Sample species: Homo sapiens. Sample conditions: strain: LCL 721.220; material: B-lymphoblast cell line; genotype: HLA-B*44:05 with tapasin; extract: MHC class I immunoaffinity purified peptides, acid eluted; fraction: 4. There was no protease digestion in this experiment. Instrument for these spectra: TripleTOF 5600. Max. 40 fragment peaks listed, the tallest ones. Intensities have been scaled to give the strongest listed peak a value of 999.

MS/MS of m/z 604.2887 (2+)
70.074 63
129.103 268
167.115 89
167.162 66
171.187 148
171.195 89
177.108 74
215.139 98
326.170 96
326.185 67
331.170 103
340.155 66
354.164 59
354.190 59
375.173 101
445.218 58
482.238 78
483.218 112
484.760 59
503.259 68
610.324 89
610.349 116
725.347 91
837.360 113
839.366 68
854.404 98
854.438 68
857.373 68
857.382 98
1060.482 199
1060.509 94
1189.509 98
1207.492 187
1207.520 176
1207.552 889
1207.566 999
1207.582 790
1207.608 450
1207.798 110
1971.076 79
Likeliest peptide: [Gln->pyro-Glu]-QEIEDKMKGF, strong, 90%
PTMs: cyclisation to pyroglutamate on the N-terminus; Precursor error: +3.1 ppm; Cleavages seen: 5 of 9; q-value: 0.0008; Order taken from the database: Q1-I3, K8-F10
Annotated peaks:
- 326.170: a3+
- 354.164: b3+
- 482.238: y4+
- 483.218: b4+
- 610.349: y5+
- 839.366: b7-H2O+
- 854.404: y7+
- 857.373: b7+
- 1207.566: prec+